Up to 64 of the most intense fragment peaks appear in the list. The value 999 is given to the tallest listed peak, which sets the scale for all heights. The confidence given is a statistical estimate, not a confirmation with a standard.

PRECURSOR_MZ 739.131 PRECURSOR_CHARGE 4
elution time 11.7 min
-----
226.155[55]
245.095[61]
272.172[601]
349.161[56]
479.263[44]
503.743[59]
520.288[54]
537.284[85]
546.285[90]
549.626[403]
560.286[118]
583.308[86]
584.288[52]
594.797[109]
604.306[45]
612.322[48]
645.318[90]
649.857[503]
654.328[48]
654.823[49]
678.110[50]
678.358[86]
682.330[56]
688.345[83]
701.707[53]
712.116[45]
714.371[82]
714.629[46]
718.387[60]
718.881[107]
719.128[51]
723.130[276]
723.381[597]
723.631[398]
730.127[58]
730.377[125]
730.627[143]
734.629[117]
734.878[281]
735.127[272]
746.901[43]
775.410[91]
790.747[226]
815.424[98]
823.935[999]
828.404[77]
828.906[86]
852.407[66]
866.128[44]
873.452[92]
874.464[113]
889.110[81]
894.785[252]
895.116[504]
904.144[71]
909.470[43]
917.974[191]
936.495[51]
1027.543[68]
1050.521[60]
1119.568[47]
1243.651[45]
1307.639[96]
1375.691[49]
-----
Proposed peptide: M[Oxidation]PGGPKPGGGPGLSTPGGHPKPPHR[Methyl]GGGEPR
Reliability: probable
Molecular formula: C127H201N43O37S
Monoisotopic mass: 2952.4889 Da
Observed mass: 2952.495 Da
Residues whose order the peaks leave open: M1-P2, G3-K6, P7-G10, P11-G12, P20-K21, P22-E29, P30-R31
Ion assignments: int. PK (226.16) | b_2 (245.10) | y_2 (272.17) | int. PGGH (349.16) | y_13^3 (479.26) | b_12^2 (503.74) | b_6-64 (520.29) | y_10^2 (537.28) | y_16^3 (549.63) | b_13^2 (560.29) | y_17^3 (583.31) | b_6 (584.29) | b_14-18^2 (594.80) | y_18^3 (612.32) | b_15-18^2 (645.32) | y_12^2 (649.86) | b_15^2 (654.33) | y_29^4 (678.11) | y_29^4 isotope (678.36) | y_13^2 (718.39) | parent-64^4 (723.13) | parent-64^4 isotope (723.38) | parent-64^4 2nd isotope (723.63) | parent-18^4 (734.63) | parent-17^4 (734.88) | parent-17^4 isotope (735.13) | y_14^2 (746.90) | y_15^2 (775.41) | y_25^3 (790.75) | y_16-17^2 (815.42) | y_16^2 (823.94) | b_19^2 (828.40) | b_19^2 isotope (828.91) | b_10 (852.41) | y_17^2 (874.46) | b_29^3 (894.79) | b_29^3 isotope (895.12) | y_18-17^2 (909.47) | y_18^2 (917.97) | b_13 (1119.57) | b_15-64 (1243.65) | b_15 (1307.64)

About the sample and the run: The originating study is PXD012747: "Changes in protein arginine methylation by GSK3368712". The sample was sourced from Homo sapiens. Cleaved with trypsin. For these spectra the fragmentation method was HCD.